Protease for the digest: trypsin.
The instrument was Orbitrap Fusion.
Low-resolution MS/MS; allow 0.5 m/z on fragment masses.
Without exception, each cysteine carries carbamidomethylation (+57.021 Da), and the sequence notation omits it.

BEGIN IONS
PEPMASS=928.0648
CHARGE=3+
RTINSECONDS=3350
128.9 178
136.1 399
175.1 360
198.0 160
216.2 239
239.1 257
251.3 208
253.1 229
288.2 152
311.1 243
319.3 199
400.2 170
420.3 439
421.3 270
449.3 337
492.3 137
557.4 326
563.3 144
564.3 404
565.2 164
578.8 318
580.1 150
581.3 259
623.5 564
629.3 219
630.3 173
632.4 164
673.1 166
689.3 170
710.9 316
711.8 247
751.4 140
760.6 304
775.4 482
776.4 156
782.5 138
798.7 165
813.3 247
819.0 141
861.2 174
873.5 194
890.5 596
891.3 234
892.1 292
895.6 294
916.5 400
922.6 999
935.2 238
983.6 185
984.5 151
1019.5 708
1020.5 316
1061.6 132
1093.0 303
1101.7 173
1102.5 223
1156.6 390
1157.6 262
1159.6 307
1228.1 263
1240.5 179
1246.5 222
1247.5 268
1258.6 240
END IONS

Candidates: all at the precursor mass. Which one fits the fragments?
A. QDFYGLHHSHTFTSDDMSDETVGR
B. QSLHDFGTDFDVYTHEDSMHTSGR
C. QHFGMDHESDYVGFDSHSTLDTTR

Answer: B

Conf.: very strong, 99%
Fragment matches:
* 136.1 = Y immonium
* 175.1 = y1
* 216.2 = b2
* 311.1 = b3-H2O
* 319.3 = y3
* 420.3 = y4
* 449.3 = b4-NH3
* 557.4 = y5
* 563.3 = b5-H2O
* 564.3 = b5-NH3
* 565.2 = b5-NH3 13C
* 578.8 = y10++
* 581.3 = b5
* 629.3 = y11++
* 632.4 = b11++
* 710.9 = y12++
* 760.6 = y13++
* 775.4 = y7
* 776.4 = y7 13C
* 819.0 = y21+++
* 873.5 = b15-H2O++ or y8-NH3
* 890.5 = y8
* 1019.5 = y9
* 1020.5 = y9 13C
* 1101.7 = y19++
* 1156.6 = y10
* 1157.6 = y10 13C
* 1240.5 = y11-NH3
* 1246.5 = b11-NH3